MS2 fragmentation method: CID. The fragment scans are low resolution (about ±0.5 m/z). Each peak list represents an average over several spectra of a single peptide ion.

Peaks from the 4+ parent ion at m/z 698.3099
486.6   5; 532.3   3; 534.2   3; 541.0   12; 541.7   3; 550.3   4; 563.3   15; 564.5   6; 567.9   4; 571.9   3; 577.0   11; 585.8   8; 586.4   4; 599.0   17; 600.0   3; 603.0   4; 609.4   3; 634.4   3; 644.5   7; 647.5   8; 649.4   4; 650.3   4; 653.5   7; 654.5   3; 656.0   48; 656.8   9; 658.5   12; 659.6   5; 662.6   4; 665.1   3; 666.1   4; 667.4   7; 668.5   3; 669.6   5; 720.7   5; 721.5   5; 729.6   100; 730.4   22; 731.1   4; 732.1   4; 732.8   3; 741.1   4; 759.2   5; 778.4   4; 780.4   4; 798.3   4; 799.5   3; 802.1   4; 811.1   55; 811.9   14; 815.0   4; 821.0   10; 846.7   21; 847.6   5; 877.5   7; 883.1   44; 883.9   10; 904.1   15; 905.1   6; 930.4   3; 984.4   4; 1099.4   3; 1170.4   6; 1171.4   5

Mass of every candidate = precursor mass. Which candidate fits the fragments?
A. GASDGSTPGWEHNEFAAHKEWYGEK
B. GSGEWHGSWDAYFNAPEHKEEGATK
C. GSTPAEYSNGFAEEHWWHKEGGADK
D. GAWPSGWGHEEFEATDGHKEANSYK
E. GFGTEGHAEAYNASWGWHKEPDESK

Pick B, GSGEWHGSWDAYFNAPEHKEEGATK.

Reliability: almost certain, 99%
Peaks accounted for:
mz,ion
541.0,y14(3+)
563.3,y10(2+)
599.0,y11(2+)
634.4,y6
656.0,y12(2+)
658.5,b12-H2O(2+)
729.6,y13(2+)
798.3,b8
811.1,y14(2+)
821.0,y21(3+)
846.7,y15(2+)
883.1,y23(3+)
904.1,y16(2+)
984.4,b9
1099.4,b10
1170.4,b11
1171.4,b11 13C